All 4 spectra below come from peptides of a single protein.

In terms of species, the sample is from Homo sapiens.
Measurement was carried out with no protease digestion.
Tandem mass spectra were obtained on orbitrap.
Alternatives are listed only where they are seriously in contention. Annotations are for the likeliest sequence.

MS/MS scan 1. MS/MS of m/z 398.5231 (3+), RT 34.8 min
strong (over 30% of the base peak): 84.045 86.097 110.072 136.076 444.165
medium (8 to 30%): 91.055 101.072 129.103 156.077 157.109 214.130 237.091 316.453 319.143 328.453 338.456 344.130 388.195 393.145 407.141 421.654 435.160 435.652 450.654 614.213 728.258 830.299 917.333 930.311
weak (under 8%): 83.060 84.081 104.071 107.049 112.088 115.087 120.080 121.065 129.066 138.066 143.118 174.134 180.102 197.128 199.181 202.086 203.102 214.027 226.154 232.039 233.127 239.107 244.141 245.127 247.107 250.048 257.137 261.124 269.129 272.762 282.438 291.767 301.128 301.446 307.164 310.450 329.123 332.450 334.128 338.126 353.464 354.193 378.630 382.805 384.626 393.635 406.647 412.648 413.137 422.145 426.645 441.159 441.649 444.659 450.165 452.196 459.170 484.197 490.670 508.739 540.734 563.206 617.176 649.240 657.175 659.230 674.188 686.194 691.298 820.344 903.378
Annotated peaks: immonium E-H2O at 84.045 | immonium K-NH3 at 84.081 | immonium L/I at 86.097 | immonium H at 110.072 | immonium Y at 136.076 | y1-H2O at 138.066 | y1 at 156.077 | a2 at 199.181 | y2-H2O at 301.128 | y2 at 319.143 | y7-CH4SO(2+) at 452.196 | y7(2+) at 484.197 | y8-CH4SO(2+) at 508.739 | y8(2+) at 540.734 | y4 at 563.206 | y5 at 691.298 | y6 at 820.344 | y7-CH4SO at 903.378
Candidate sequences:
1. LLM(+15.99)EKEDYH (confidence 99%)

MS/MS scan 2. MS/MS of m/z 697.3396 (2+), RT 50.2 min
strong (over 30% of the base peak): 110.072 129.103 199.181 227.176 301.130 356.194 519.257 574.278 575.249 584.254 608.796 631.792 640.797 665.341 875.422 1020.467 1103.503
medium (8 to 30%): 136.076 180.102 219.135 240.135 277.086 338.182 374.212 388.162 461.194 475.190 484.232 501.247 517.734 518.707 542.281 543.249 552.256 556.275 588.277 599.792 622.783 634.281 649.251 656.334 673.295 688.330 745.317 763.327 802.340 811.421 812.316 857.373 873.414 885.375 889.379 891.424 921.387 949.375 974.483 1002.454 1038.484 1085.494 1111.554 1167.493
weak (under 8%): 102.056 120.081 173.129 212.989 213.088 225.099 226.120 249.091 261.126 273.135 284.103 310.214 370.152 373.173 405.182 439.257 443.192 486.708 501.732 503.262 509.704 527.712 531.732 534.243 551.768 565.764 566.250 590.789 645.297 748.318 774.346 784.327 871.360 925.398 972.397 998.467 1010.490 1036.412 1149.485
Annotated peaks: immonium E at 102.056 | immonium H at 110.072 | immonium Y at 136.076 | a2 at 199.181 | y2 at 219.135 | int(HS) at 225.099 | b2 at 227.176 | int(M(+15.99)E-CO) at 249.091 | int(LM(+15.99)) at 261.126 | int(YH-CO) at 273.135 | int(M(+15.99)E) at 277.086 | int(YH) at 301.130 | b3-CH4SO at 310.214 | y3-H2O at 338.182 | y3 at 356.194 | int(YHS-H2O) at 370.152 | int(KED) at 373.173 | b3 at 374.212 | int(YHS) at 388.162 | int(M(+15.99)EK) at 405.182 | b4-CH4SO at 439.257 | y4-H2O at 501.247 | y8-H2O(2+) at 501.732 | y4 at 519.257 | y9-CH4SO(2+) at 552.256 | y9-H2O(2+) at 575.249 | y9(2+) at 584.254 | b9(2+) at 588.277 | y10-CH4SO(2+) at 608.796 | b10-H2O(2+) at 622.783 | b10(2+) at 631.792 | y5 at 634.281 | y10(2+) at 640.797 | p-CH4SO(2+) at 665.341 | p-H2O(2+) at 688.330 | y6-H2O at 745.317 | y6 at 763.327 | b7-CH4SO at 811.421 | y7-H2O at 873.414 | b7 at 875.422 | y7 at 891.424 | b8-CH4SO at 974.483 | y8-H2O at 1002.454 | a8 at 1010.490 | y8 at 1020.467 | b8 at 1038.484 | y9-CH4SO at 1103.503 | y9-H2O at 1149.485 | y9 at 1167.493
Candidate sequences:
1. LLM(+15.99)EKEDYHSL (confidence 99%)

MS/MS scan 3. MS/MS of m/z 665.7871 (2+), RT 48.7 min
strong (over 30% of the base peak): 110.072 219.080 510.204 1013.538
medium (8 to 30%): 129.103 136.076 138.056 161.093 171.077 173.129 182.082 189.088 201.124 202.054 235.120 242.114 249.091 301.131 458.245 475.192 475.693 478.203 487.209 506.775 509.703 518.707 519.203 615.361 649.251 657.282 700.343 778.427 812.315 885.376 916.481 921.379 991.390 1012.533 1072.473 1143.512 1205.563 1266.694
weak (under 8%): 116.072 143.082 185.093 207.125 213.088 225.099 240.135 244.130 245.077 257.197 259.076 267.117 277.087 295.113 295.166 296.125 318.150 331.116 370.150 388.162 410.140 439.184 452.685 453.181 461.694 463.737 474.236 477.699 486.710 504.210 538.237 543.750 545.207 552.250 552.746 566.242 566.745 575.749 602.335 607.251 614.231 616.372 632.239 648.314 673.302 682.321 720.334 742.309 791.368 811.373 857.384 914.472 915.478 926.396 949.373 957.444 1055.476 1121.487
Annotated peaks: immonium H at 110.072 | immonium Y at 136.076 | y1 at 182.082 | b2-CH4SO at 213.088 | a2 at 249.091 | b2-H2O at 259.076 | b2 at 277.087 | y2 at 295.166 | b7(2+) at 475.192 | b8-H2O(2+) at 509.703 | b8(2+) at 518.707 | b9-H2O(2+) at 566.242 | b5 at 649.251 | y5 at 682.321 | b6 at 812.315 | b7-CH4SO at 885.376 | a7 at 921.379 | y7 at 926.396 | b7 at 949.373
Candidate sequences:
1. M(+15.99)EKEDYHSLY (confidence 99%)

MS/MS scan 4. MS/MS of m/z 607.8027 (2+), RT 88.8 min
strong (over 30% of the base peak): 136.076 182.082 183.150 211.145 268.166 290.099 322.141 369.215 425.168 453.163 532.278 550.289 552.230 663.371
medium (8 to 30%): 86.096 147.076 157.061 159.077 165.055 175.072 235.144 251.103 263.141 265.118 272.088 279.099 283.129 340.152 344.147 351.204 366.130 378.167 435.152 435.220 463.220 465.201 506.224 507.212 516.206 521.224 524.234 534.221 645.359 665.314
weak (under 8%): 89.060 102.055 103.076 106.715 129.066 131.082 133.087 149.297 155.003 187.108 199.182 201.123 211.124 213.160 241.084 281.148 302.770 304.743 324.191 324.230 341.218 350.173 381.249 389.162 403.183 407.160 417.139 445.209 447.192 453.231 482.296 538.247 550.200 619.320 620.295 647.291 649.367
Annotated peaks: immonium L/I at 86.096 | int(GT-CO) at 131.082 | immonium Y at 136.076 | a2 at 147.076 | b2-H2O at 157.061 | int(GT) at 159.077 | b2 at 175.072 | y1 at 182.082 | int(IP-CO) at 183.150 | int(IP) at 211.145 | int(VI) at 213.160 | int(YV-CO) at 235.144 | int(DY-CO) at 251.103 | int(YV) at 263.141 | y2-H2O at 265.118 | int(PIG) at 268.166 | b3-H2O at 272.088 | int(DY) at 279.099 | y2 at 283.129 | b3 at 290.099 | y3-H2O at 322.141 | int(IPI) at 324.230 | y3 at 340.152 | int(SDY) at 366.130 | int(PIGT) at 369.215 | int(DYV) at 378.167 | int(IPIG) at 381.249 | a4 at 425.168 | b4-H2O at 435.152 | y4-H2O at 435.220 | b4 at 453.163 | y4 at 453.231 | int(SDYV) at 465.201 | a5 at 524.234 | y5-H2O at 532.278 | b5-H2O at 534.221 | y5 at 550.289 | b5 at 552.230 | y6-H2O at 645.359 | y6 at 663.371 | b6 at 665.314
Candidate sequences:
1. SSDYVIPIGTY (confidence 99%)

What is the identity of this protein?
Tyrosinase (TYR, P14679).

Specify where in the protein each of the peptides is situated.
SSDYVIPIGTY (146-156), LLMEKEDYH (514-522), LLMEKEDYHSL (514-524), MEKEDYHSLY (516-525).

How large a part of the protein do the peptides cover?
23 of 529 amino acid residues (4%).